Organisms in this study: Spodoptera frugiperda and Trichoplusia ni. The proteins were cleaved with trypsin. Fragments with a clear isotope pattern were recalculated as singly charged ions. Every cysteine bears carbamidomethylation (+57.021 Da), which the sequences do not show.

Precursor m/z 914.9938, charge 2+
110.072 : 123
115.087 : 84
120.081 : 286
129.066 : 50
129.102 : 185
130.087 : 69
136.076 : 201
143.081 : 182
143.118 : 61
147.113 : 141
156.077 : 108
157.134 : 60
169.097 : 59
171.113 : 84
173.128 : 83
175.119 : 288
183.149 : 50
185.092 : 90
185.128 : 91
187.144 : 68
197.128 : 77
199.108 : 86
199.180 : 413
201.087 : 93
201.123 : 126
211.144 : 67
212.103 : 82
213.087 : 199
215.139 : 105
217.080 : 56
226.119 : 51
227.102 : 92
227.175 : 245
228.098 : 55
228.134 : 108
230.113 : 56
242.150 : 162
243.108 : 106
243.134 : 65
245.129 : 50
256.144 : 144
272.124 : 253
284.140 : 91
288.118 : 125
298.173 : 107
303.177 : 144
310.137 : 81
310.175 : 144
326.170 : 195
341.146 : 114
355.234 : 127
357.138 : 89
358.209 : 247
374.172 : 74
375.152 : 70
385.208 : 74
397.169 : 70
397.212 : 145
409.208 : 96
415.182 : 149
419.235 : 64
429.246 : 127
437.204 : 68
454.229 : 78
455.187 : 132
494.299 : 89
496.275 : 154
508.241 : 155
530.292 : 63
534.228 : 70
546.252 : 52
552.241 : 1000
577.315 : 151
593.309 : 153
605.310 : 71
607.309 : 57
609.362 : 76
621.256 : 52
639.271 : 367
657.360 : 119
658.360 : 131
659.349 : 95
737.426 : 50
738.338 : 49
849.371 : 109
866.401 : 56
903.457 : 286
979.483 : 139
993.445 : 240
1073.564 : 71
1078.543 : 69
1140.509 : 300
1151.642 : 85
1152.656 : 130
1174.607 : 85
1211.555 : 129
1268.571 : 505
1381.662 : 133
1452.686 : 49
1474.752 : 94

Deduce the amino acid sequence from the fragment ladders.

Precursor: m/z 914.9938; charge: 2+; neutral mass: 1827.973 Da.

y series, C-terminal residue first, counted from water plus a proton (19.018):
y1 156.077: +137.059 = H
y2 243.108: +87.031 = S
y4 455.187: +212.079 = a gap consistent with D + P
y5 552.241: +97.054 = P
y6 639.271: +87.030 = S
y7 738.338: +99.067 = V
y8 866.401: +128.063 = Q
y9 979.483: +113.082 = L/I
y10 1078.543: +99.060 = V
y ion 1474.752: +396.209 = an unassigned stretch
How far from the last y ion to MH+? 354.23 = an unassigned stretch

b ions, from the N-terminus, starting at a proton (1.007):
b2 227.175: +226.168 = tentatively L/I + L/I
b3 355.234: +128.059 = Q

Combined: <gap 226.168>Q<gap 396.209>VLQVSP<gap 212.079>SH. These steps give only the mass of each gap. Each L may be isoleucine.

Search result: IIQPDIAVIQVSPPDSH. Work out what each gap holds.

II weighs 226.168, for the gap of 226.168.
PDIA weighs 396.201, for the gap of 396.209.
PD weighs 212.080, for the gap of 212.079.
Whole peptide: calculated 1827.973 Da, measured 1827.973.

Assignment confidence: 99%
Assigned peaks:
| m/z | ion |
|---|---|
| 110.072 | immonium H |
| 156.077 | y1 |
| 199.180 | a2 |
| 227.175 | b2 |
| 243.108 | y2 |
| 310.137 | int PPD |
| 326.170 | int PDI |
| 341.146 | int QPD |
| 355.234 | b3 |
| 397.169 | int SPPD |
| 454.229 | int IQPD |
| 455.187 | y4 |
| 496.275 | int PDIAV |
| 534.228 | y5-H2O |
| 552.241 | y5 |
| 609.362 | int PDIAVI |
| 621.256 | y6-H2O |
| 639.271 | y6 |
| 738.338 | y7 |
| 849.371 | y8-NH3 |
| 866.401 | y8 |
| 979.483 | y9 |
| 1078.543 | y10 |
| 1474.752 | y14 |